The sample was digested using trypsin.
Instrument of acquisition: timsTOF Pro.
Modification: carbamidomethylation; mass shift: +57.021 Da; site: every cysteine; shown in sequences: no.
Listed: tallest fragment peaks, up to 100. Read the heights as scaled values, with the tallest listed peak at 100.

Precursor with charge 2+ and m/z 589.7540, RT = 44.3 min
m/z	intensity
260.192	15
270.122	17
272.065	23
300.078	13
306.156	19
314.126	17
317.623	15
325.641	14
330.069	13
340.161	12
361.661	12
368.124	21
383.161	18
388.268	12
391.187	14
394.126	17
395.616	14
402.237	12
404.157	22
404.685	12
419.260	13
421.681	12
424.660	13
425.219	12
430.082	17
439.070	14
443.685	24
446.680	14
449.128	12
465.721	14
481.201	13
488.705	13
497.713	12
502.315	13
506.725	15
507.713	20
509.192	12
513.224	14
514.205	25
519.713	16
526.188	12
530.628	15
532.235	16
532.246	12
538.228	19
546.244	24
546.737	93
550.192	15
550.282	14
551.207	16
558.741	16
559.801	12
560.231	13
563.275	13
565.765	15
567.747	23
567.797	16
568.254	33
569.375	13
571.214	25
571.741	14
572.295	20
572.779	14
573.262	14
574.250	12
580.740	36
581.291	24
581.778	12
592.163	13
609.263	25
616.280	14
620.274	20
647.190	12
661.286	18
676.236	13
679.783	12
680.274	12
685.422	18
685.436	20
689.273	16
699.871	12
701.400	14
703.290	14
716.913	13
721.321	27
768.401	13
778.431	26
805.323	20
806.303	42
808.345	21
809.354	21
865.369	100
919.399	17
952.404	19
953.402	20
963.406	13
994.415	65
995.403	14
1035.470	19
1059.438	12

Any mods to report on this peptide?
No.

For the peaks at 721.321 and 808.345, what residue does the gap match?
The separation is 87.024, consistent with serine (S) at residue mass 87.032.

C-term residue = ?
Arginine, R.

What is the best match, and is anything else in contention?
{"SPEGSMHFMR": "99%"}

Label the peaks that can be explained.
306.16 [y2], 404.69 [y6^2], 488.71 [y8-18^2], 497.71 [y8^2], 546.24 [y9^2], 571.21 [b6-18], 573.26 [y4-17], 580.74 [p-18^2], 721.32 [y5], 808.35 [y6], 809.35 [y6 13C], 865.37 [y7], 994.42 [y8]